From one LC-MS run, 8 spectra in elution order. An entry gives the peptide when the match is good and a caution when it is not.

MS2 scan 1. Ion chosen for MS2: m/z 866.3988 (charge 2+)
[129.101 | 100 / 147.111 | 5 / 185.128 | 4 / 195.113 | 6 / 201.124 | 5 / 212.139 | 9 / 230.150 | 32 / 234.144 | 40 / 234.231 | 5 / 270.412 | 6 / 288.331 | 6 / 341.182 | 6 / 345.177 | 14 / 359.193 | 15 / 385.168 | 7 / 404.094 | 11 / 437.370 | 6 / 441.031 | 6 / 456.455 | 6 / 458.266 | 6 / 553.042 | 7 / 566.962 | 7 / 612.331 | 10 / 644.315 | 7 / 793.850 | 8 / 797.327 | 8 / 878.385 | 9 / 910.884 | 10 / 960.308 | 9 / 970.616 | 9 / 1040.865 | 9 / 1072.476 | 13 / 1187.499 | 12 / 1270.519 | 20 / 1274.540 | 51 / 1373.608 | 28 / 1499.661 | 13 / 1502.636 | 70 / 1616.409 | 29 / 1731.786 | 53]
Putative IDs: {"TKEVSDDESEKVESK + a sodium ion in place of a proton (+21.982 Da) (site open)": "fairly confident, 90%"}
Annotation:
[129.101 | 100 "y1-H2O" / 147.111 | 5 "y1" / 185.128 | 4 "?" / 195.113 | 6 "?" / 201.124 | 5 "?" / 212.139 | 9 "b2-H2O" / 230.150 | 32 "b2" / 234.144 | 40 "y2" / 234.231 | 5 "?" / 270.412 | 6 "?" / 288.331 | 6 "?" / 341.182 | 6 "b3-H2O" / 345.177 | 14 "internal SEK" / 359.193 | 15 "b3" / 385.168 | 7 "y3" / 404.094 | 11 "?" / 437.370 | 6 "?" / 441.031 | 6 "?" / 456.455 | 6 "?" / 458.266 | 6 "b4" / 553.042 | 7 "?" / 566.962 | 7 "?" / 612.331 | 10 "y5" / 644.315 | 7 "?" / 793.850 | 8 "?" / 797.327 | 8 "?" / 878.385 | 9 "?" / 910.884 | 10 "?" / 960.308 | 9 "?" / 970.616 | 9 "?" / 1040.865 | 9 "?" / 1072.476 | 13 "y9" / 1187.499 | 12 "y10" / 1270.519 | 20 "?" / 1274.540 | 51 "y11" / 1373.608 | 28 "y12" / 1499.661 | 13 "?" / 1502.636 | 70 "y13" / 1616.409 | 29 "?" / 1731.786 | 53 "precursor"]

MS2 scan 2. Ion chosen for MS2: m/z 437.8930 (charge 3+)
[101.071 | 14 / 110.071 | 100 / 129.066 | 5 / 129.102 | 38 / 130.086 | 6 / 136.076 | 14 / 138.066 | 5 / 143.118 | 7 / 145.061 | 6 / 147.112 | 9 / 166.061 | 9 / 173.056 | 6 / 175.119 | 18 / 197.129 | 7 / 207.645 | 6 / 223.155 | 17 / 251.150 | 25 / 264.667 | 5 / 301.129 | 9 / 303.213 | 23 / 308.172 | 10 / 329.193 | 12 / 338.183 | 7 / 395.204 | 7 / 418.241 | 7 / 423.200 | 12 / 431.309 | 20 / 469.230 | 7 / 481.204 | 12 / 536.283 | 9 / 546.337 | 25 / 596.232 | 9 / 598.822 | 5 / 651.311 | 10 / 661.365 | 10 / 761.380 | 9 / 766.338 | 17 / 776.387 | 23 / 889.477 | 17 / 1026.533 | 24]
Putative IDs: {"N[Deamidated]GLHLDDDKRK": "confident, 99%"}
Order taken from the database: none
Annotation:
[101.071 | 14 "?" / 110.071 | 100 "H immonium" / 129.066 | 5 "?" / 129.102 | 38 "y1-H2O" / 130.086 | 6 "y1-NH3" / 136.076 | 14 "?" / 138.066 | 5 "?" / 143.118 | 7 "?" / 145.061 | 6 "a2" / 147.112 | 9 "y1" / 166.061 | 9 "?" / 173.056 | 6 "b2" / 175.119 | 18 "?" / 197.129 | 7 "?" / 207.645 | 6 "y3-NH3++" / 223.155 | 17 "internal LH-CO" / 251.150 | 25 "internal LH" / 264.667 | 5 "y4-H2O++" / 301.129 | 9 "?" / 303.213 | 23 "y2" / 308.172 | 10 "internal GLH" / 329.193 | 12 "?" / 338.183 | 7 "?" / 395.204 | 7 "a4" / 418.241 | 7 "?" / 423.200 | 12 "b4" / 431.309 | 20 "y3" / 469.230 | 7 "?" / 481.204 | 12 "internal HLDD" / 536.283 | 9 "b5" / 546.337 | 25 "y4" / 596.232 | 9 "?" / 598.822 | 5 "y10++" / 651.311 | 10 "b6" / 661.365 | 10 "y5" / 761.380 | 9 "?" / 766.338 | 17 "b7" / 776.387 | 23 "y6" / 889.477 | 17 "y7" / 1026.533 | 24 "y8"]

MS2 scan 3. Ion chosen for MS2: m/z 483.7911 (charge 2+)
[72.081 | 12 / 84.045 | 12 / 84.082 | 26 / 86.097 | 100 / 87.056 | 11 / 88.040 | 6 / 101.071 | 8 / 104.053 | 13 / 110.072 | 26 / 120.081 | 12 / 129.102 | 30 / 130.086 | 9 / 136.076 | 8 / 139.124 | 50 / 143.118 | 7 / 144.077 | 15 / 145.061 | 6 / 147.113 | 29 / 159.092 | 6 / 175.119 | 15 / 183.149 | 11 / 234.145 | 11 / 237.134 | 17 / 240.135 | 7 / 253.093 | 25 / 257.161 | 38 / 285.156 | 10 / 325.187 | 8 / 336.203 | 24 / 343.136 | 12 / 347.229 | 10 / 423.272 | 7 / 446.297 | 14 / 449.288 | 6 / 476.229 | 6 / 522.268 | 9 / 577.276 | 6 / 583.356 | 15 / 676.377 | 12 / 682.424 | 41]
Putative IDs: {"[Carbamidomethyl]-NIVHVLSK": "leaning, 70%"}
Annotation:
[72.081 | 12 "V immonium" / 84.045 | 12 "?" / 84.082 | 26 "K-NH3 immonium" / 86.097 | 100 "L/I immonium" / 87.056 | 11 "N immonium" / 88.040 | 6 "?" / 101.071 | 8 "?" / 104.053 | 13 "?" / 110.072 | 26 "H immonium" / 120.081 | 12 "?" / 129.102 | 30 "y1-H2O" / 130.086 | 9 "y1-NH3" / 136.076 | 8 "?" / 139.124 | 50 "?" / 143.118 | 7 "?" / 144.077 | 15 "a1" / 145.061 | 6 "?" / 147.113 | 29 "y1" / 159.092 | 6 "?" / 175.119 | 15 "?" / 183.149 | 11 "?" / 234.145 | 11 "y2" / 237.134 | 17 "internal VH" / 240.135 | 7 "?" / 253.093 | 25 "?" / 257.161 | 38 "a2" / 285.156 | 10 "b2" / 325.187 | 8 "?" / 336.203 | 24 "internal VHV" / 343.136 | 12 "?" / 347.229 | 10 "y3" / 423.272 | 7 "?" / 446.297 | 14 "y4" / 449.288 | 6 "internal IVHV" / 476.229 | 6 "?" / 522.268 | 9 "?" / 577.276 | 6 "?" / 583.356 | 15 "y5" / 676.377 | 12 "?" / 682.424 | 41 "y6"]

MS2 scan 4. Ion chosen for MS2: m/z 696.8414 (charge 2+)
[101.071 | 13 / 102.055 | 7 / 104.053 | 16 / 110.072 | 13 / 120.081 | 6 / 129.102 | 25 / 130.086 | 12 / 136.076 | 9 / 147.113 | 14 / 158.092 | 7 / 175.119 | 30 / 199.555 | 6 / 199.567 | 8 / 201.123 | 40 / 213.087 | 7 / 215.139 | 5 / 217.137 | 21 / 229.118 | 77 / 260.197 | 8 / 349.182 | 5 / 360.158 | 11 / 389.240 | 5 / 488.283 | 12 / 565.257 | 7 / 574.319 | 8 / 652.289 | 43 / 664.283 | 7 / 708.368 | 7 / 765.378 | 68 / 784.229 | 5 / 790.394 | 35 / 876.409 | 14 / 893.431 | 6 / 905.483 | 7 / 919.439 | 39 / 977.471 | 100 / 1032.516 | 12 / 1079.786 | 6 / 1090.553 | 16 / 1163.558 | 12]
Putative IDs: {"VEMLESENAELK at M+1": "confident, 99%"}
Order taken from the database: V1-E2, S6-E7, N8-A9
Annotation:
[101.071 | 13 "?" / 102.055 | 7 "E immonium" / 104.053 | 16 "M immonium" / 110.072 | 13 "?" / 120.081 | 6 "?" / 129.102 | 25 "y1-H2O" / 130.086 | 12 "y1-NH3" / 136.076 | 9 "?" / 147.113 | 14 "y1" / 158.092 | 7 "?" / 175.119 | 30 "?" / 199.555 | 6 "?" / 199.567 | 8 "?" / 201.123 | 40 "a2" / 213.087 | 7 "?" / 215.139 | 5 "?" / 217.137 | 21 "?" / 229.118 | 77 "b2" / 260.197 | 8 "y2" / 349.182 | 5 "?" / 360.158 | 11 "b3" / 389.240 | 5 "y3" / 488.283 | 12 "?" / 565.257 | 7 "?" / 574.319 | 8 "y5" / 652.289 | 43 "?" / 664.283 | 7 "?" / 708.368 | 7 "?" / 765.378 | 68 "?" / 784.229 | 5 "?" / 790.394 | 35 "y7" / 876.409 | 14 "?" / 893.431 | 6 "?" / 905.483 | 7 "?" / 919.439 | 39 "y8" / 977.471 | 100 "?" / 1032.516 | 12 "y9" / 1079.786 | 6 "?" / 1090.553 | 16 "?" / 1163.558 | 12 "y10"]

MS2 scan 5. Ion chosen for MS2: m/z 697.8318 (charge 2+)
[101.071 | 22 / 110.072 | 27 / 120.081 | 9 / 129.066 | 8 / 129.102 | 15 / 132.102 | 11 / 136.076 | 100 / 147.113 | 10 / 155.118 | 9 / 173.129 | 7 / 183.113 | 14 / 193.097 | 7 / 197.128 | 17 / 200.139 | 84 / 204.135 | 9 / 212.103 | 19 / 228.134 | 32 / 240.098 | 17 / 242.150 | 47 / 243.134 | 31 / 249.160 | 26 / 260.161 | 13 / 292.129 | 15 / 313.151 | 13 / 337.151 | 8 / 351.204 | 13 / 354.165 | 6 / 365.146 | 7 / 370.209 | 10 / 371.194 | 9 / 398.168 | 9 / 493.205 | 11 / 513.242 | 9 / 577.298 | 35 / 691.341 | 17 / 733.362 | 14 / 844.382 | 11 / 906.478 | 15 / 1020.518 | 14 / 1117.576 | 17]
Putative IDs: {"NISGN[Deamidated]GVSGGYQQI": "leaning, 80%"}
Annotation:
[101.071 | 22 "Q immonium" / 110.072 | 27 "?" / 120.081 | 9 "?" / 129.066 | 8 "?" / 129.102 | 15 "?" / 132.102 | 11 "y1" / 136.076 | 100 "Y immonium" / 147.113 | 10 "?" / 155.118 | 9 "?" / 173.129 | 7 "?" / 183.113 | 14 "?" / 193.097 | 7 "?" / 197.128 | 17 "?" / 200.139 | 84 "a2" / 204.135 | 9 "?" / 212.103 | 19 "?" / 228.134 | 32 "b2" / 240.098 | 17 "?" / 242.150 | 47 "y2-H2O" / 243.134 | 31 "y2-NH3" / 249.160 | 26 "?" / 260.161 | 13 "y2" / 292.129 | 15 "?" / 313.151 | 13 "?" / 337.151 | 8 "?" / 351.204 | 13 "?" / 354.165 | 6 "?" / 365.146 | 7 "internal SGGY" / 370.209 | 10 "y3-H2O" / 371.194 | 9 "y3-NH3" / 398.168 | 9 "?" / 493.205 | 11 "?" / 513.242 | 9 "?" / 577.298 | 35 "?" / 691.341 | 17 "?" / 733.362 | 14 "?" / 844.382 | 11 "b10" / 906.478 | 15 "?" / 1020.518 | 14 "?" / 1117.576 | 17 "?"]

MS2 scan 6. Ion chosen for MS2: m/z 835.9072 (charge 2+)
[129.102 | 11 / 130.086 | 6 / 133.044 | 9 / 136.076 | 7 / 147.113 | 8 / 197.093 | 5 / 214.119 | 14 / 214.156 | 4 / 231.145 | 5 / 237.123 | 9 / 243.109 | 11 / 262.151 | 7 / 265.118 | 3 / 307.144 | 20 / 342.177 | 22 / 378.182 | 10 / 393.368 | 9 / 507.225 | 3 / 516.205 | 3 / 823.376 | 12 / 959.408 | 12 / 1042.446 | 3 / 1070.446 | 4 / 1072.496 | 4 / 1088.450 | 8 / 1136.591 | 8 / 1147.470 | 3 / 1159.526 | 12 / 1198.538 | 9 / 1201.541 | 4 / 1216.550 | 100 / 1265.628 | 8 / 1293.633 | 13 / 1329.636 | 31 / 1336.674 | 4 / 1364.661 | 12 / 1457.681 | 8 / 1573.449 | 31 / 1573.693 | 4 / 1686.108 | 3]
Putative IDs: {"VNQIGSLTESIEAC[Carbamidomethyl]K with a sodium ion in place of a proton (+21.982 Da); the site is not settled": "fairly confident, 90%"}
Annotation:
[129.102 | 11 "y1-H2O" / 130.086 | 6 "y1-NH3" / 133.044 | 9 "C(cam) immonium" / 136.076 | 7 "?" / 147.113 | 8 "y1" / 197.093 | 5 "b2-NH3" / 214.119 | 14 "b2" / 214.156 | 4 "?" / 231.145 | 5 "?" / 237.123 | 9 "?" / 243.109 | 11 "internal NQ" / 262.151 | 7 "?" / 265.118 | 3 "?" / 307.144 | 20 "y2" / 342.177 | 22 "b3" / 378.182 | 10 "y3" / 393.368 | 9 "?" / 507.225 | 3 "y4" / 516.205 | 3 "?" / 823.376 | 12 "?" / 959.408 | 12 "y8" / 1042.446 | 3 "?" / 1070.446 | 4 "?" / 1072.496 | 4 "y9" / 1088.450 | 8 "?" / 1136.591 | 8 "?" / 1147.470 | 3 "?" / 1159.526 | 12 "y10" / 1198.538 | 9 "y11-H2O" / 1201.541 | 4 "?" / 1216.550 | 100 "y11" / 1265.628 | 8 "a12" / 1293.633 | 13 "b12" / 1329.636 | 31 "y12" / 1336.674 | 4 "a13" / 1364.661 | 12 "b13" / 1457.681 | 8 "y13" / 1573.449 | 31 "?" / 1573.693 | 4 "?" / 1686.108 | 3 "?"]

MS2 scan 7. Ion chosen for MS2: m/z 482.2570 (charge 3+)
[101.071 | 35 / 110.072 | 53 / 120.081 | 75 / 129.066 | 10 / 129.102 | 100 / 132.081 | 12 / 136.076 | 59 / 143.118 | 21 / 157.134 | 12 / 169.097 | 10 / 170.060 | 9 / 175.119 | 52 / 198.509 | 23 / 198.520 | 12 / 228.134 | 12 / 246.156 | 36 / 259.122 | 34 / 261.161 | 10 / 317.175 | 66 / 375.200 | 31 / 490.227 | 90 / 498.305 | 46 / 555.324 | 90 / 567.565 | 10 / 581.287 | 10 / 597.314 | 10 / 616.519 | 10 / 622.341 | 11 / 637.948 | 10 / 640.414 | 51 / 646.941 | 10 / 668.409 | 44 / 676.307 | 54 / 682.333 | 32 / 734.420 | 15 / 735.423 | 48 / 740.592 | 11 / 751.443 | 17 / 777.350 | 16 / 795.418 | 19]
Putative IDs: {"RLLDGLTWDEAR": "confident, 99%"}
Termini: one end was not made by the enzyme; Order taken from the database: R1-D4
Annotation:
[101.071 | 35 "?" / 110.072 | 53 "?" / 120.081 | 75 "?" / 129.066 | 10 "?" / 129.102 | 100 "?" / 132.081 | 12 "?" / 136.076 | 59 "?" / 143.118 | 21 "?" / 157.134 | 12 "?" / 169.097 | 10 "?" / 170.060 | 9 "?" / 175.119 | 52 "y1" / 198.509 | 23 "?" / 198.520 | 12 "?" / 228.134 | 12 "?" / 246.156 | 36 "y2" / 259.122 | 34 "?" / 261.161 | 10 "?" / 317.175 | 66 "?" / 375.200 | 31 "y3" / 490.227 | 90 "y4" / 498.305 | 46 "b4" / 555.324 | 90 "b5" / 567.565 | 10 "?" / 581.287 | 10 "?" / 597.314 | 10 "?" / 616.519 | 10 "?" / 622.341 | 11 "?" / 637.948 | 10 "?" / 640.414 | 51 "a6" / 646.941 | 10 "?" / 668.409 | 44 "b6" / 676.307 | 54 "y5" / 682.333 | 32 "?" / 734.420 | 15 "?" / 735.423 | 48 "?" / 740.592 | 11 "?" / 751.443 | 17 "b7-H2O" / 777.350 | 16 "y6" / 795.418 | 19 "?"]

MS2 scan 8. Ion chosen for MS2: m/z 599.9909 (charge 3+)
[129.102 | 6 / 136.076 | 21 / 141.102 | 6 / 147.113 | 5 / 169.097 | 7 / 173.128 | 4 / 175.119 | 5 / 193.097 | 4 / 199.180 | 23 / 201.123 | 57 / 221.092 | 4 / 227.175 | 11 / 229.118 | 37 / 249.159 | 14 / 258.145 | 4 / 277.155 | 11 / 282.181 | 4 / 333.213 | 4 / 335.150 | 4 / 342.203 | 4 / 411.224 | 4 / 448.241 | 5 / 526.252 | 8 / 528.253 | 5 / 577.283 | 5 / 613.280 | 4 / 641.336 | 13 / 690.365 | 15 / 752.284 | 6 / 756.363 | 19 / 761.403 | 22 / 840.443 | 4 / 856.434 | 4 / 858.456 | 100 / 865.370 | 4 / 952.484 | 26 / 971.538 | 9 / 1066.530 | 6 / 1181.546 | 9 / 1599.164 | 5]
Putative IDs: {"ILYLIDNPVDLSHER at M+1": "confident, 99%"}
Order taken from the database: Y3-I5, P8-V9, S12-E14
Annotation:
[129.102 | 6 "?" / 136.076 | 21 "Y immonium" / 141.102 | 6 "?" / 147.113 | 5 "?" / 169.097 | 7 "?" / 173.128 | 4 "?" / 175.119 | 5 "y1" / 193.097 | 4 "?" / 199.180 | 23 "a2" / 201.123 | 57 "?" / 221.092 | 4 "?" / 227.175 | 11 "b2" / 229.118 | 37 "?" / 249.159 | 14 "?" / 258.145 | 4 "?" / 277.155 | 11 "?" / 282.181 | 4 "?" / 333.213 | 4 "?" / 335.150 | 4 "?" / 342.203 | 4 "internal LID" / 411.224 | 4 "?" / 448.241 | 5 "?" / 526.252 | 8 "?" / 528.253 | 5 "y4" / 577.283 | 5 "?" / 613.280 | 4 "?" / 641.336 | 13 "y5" / 690.365 | 15 "?" / 752.284 | 6 "?" / 756.363 | 19 "y6" / 761.403 | 22 "?" / 840.443 | 4 "?" / 856.434 | 4 "?" / 858.456 | 100 "?" / 865.370 | 4 "?" / 952.484 | 26 "y8" / 971.538 | 9 "?" / 1066.530 | 6 "y9" / 1181.546 | 9 "y10" / 1599.164 | 5 "?"]

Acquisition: Sampled organism(s): Schistosoma mansoni. Conditions of this sample: material: esophageal fragment; time: adult, 45 days after mouse infection. Digestion enzyme: trypsin.